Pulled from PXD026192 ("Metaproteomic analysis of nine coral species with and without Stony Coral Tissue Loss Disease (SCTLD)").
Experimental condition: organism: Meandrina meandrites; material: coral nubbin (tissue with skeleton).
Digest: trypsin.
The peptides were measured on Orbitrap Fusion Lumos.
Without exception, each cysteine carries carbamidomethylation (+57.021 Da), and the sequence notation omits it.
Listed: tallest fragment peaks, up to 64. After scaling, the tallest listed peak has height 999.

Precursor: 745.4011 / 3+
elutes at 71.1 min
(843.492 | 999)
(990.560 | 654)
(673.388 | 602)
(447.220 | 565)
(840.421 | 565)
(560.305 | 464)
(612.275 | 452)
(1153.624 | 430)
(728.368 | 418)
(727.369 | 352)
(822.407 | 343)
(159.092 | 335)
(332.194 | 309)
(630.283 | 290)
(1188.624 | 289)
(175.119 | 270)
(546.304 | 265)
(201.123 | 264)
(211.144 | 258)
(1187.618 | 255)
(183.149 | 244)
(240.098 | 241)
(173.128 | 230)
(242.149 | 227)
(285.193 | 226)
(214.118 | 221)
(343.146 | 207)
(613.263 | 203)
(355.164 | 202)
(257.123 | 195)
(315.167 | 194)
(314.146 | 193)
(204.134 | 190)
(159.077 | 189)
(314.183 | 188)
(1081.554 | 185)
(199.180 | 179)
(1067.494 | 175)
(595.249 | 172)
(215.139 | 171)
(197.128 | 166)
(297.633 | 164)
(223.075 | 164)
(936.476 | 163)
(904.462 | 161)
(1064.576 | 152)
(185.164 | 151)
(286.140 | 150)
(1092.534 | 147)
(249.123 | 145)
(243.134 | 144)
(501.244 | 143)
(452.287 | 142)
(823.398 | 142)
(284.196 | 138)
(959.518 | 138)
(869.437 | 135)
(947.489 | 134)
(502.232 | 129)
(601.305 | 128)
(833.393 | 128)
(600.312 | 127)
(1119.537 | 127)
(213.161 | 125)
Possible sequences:
- QQGQTSPLLQYFGILLDQGK: confident, 99%
Mods: none
Elemental formula: C101H160N26O31
Calculated monoisotopic mass: 2233.1743 Da
Bond coverage: 12 of 19
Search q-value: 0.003
Residues the ladder does not order: Q4-S6, P7-L8, L9-Q10, G13-I14, G19-K20
Labelled peaks: 843.492 [y8]; 990.560 [y9]; 673.388 [y6]; 447.220 [y4]; 840.421 [b8]; 560.305 [y5]; 612.275 [b6-H2O]; 1153.624 [y10]; 822.407 [b8-H2O]; 332.194 [y3]; 630.283 [b6]; 211.144 [internal PL]; 183.149 [internal PL-CO]; 240.098 [b2-NH3]; 242.149 [internal LQ]; 613.263 [b6-NH3]; 257.123 [b2]; 315.167 [y3-NH3]; 314.146 [b3]; 204.134 [y2]; 314.183 [y3-H2O]; 1081.554 [b10]; 936.476 [b9-NH3]; 286.140 [internal TSP]; 452.287 [internal PLLQ]; 823.398 [b8-NH3]; 284.196 [internal GIL]